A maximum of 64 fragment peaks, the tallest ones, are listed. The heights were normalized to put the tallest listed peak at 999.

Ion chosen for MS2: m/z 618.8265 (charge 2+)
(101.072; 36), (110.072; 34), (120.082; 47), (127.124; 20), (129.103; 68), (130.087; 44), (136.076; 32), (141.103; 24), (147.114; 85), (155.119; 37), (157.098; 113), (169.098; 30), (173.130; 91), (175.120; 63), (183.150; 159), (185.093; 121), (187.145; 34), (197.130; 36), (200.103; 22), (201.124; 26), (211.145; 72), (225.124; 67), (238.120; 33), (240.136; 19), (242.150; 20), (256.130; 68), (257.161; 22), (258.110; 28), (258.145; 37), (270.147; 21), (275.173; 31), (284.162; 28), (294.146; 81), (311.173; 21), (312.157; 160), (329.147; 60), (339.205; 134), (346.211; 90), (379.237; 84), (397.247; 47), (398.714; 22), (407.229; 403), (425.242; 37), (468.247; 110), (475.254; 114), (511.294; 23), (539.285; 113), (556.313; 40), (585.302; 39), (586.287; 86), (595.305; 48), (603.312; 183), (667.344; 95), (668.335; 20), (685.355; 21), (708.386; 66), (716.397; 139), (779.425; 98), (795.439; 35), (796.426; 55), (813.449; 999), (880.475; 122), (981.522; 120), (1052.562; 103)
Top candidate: SPATTALC(cam)LFR 99%
Modified residues: carbamidomethylation on C8
Chemical formula: C54H89N15O16S
Explained intensity: 19%
Backbone bonds with an ion: 7 of 10
Neutral mass: 1235.638 Da
Order not shown by the fragments: S1-P2, C8-F10
Matched peaks: 175.120 (y1), 595.305 (y4), 708.386 (y5), 779.425 (y6), 880.475 (y7), 981.522 (y8), 1052.562 (y9), 185.093 (b2), 256.130 (b3), 238.120 (b3-H2O), 157.098 (a2), 120.082 (F immonium)

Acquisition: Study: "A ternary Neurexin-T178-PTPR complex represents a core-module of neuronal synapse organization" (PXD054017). The study's record names Mus musculus and Rattus norvegicus. Enzymatic digestion was performed using trypsin. These are HCD spectra.